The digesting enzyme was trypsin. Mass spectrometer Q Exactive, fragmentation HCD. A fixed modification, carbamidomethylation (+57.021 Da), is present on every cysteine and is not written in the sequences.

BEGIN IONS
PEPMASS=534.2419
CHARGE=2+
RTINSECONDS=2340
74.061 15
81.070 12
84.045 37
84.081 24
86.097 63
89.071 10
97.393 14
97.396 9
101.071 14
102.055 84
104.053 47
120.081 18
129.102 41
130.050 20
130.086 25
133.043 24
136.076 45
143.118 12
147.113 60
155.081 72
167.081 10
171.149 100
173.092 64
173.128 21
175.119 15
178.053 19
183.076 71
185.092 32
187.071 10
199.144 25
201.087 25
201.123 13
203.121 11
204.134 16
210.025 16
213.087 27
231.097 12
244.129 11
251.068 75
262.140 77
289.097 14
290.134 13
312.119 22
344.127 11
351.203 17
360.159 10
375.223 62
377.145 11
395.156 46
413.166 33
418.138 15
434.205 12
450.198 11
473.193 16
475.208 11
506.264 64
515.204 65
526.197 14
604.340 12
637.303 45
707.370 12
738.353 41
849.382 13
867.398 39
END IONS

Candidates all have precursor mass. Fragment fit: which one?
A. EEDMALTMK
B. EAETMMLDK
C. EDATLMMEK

Choose B, EAETMMLDK. Number of matched b and y ions: 1 for A, 9 for B and 1 for C.

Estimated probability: 99%
Peak annotations:
74.061,T immonium
84.045,E-H2O immonium
84.081,K-NH3 immonium
86.097,L/I immonium
102.055,a1
104.053,M immonium
129.102,y1-H2O
130.086,y1-NH3
147.113,y1
173.092,a2
183.076,b2-H2O
201.087,b2
213.087,internal ET-H2O
231.097,internal ET
244.129,y2-H2O
262.140,y2
312.119,b3-H2O
360.159,internal MLD
375.223,y3
413.166,b4-H2O
434.205,y7^2
506.264,y4
637.303,y5
738.353,y6
849.382,y7-H2O
867.398,y7